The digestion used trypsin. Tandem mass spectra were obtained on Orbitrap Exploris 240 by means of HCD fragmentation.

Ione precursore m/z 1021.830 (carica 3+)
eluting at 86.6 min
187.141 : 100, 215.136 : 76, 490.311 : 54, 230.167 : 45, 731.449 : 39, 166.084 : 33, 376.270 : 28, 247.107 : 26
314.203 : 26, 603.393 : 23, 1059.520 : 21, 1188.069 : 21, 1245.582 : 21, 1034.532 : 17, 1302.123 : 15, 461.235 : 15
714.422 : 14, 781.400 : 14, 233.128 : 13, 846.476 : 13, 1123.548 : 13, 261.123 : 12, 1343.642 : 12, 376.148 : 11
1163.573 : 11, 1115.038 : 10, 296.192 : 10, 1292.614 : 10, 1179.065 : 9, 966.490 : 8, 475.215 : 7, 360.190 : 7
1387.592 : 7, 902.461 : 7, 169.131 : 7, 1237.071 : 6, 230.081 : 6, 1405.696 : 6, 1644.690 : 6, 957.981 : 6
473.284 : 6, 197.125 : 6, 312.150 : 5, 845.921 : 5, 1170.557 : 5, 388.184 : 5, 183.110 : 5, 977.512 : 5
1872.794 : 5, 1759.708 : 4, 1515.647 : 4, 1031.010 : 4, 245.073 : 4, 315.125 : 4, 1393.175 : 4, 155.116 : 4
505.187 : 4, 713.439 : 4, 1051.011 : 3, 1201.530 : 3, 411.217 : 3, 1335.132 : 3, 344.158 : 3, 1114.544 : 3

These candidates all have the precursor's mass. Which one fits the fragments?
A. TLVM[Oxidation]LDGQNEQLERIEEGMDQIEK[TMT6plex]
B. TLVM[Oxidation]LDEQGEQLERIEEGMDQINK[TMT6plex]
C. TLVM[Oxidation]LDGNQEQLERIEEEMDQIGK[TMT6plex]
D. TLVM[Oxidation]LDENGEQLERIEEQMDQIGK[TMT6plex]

B. Match counts for b and y ions: 7 for A, 23 for B, 7 for C and 8 for D.

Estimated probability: 0.99
What each peak is:
- a(2), 187.141
- b(2)-18, 197.125
- b(2), 215.136
- cleaved tag, 230.167
- int M[Oxidation]L-28, 233.128
- int DE, 245.073
- int VM[Oxidation], 247.107
- int M[Oxidation]L, 261.123
- b(3)-18, 296.192
- b(3), 314.203
- int EQG, 315.125
- int LVM[Oxidation], 360.190
- int M[Oxidation]LD, 376.148
- y(1), 376.270
- b(4), 461.235
- y(2)-17, 473.284
- int VM[Oxidation]LD, 475.215
- y(2), 490.311
- int M[Oxidation]LDE, 505.187
- y(3), 603.393
- y(4)-18, 713.439
- y(4)-17, 714.422
- y(4), 731.449
- y(11)^2, 781.400
- y(12)^2, 845.921
- y(5), 846.476
- y(13)^2, 902.461
- y(14)-17^2, 957.981
- y(14)^2, 966.490
- y(6), 977.512
- y(15)^2, 1031.010
- y(7), 1034.532
- y(16)-17^2, 1051.011
- y(16)^2, 1059.520
- y(17)-18^2, 1114.544
- y(17)-17^2, 1115.038
- y(17)^2, 1123.548
- y(8), 1163.573
- y(18)-18^2, 1179.065
- y(18)^2, 1188.069
- y(19)-17^2, 1237.071
- y(19)^2, 1245.582
- y(9), 1292.614
- y(20)^2, 1302.123
- y(10), 1405.696